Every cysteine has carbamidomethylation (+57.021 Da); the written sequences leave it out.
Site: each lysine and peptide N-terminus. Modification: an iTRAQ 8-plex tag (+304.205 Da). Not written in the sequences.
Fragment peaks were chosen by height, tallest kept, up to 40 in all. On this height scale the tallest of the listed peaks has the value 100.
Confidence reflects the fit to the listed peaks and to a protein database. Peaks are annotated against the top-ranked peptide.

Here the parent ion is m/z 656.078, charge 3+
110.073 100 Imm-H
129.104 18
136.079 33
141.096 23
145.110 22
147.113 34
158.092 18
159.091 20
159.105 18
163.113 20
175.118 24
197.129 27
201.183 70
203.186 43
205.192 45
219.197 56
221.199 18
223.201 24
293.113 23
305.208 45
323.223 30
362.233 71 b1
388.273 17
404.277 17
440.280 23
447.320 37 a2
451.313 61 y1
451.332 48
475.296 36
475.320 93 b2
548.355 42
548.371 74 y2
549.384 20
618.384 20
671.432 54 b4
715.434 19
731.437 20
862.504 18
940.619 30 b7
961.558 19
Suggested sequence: GIPVLVGLLDHPK [0.99]
Explained intensity: 36%
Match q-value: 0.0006
Species: Felis catus
Measured neutral mass: 1965.212 Da
Stretches of unproven order: P3-V4, L5-G7, L8-H11

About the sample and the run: The biological source of the sample is Felis catus. Conditions of this sample: time: 7 days post-infection. The peptides come from proteins digested with trypsin. Acquisition instrument: TripleTOF 5600.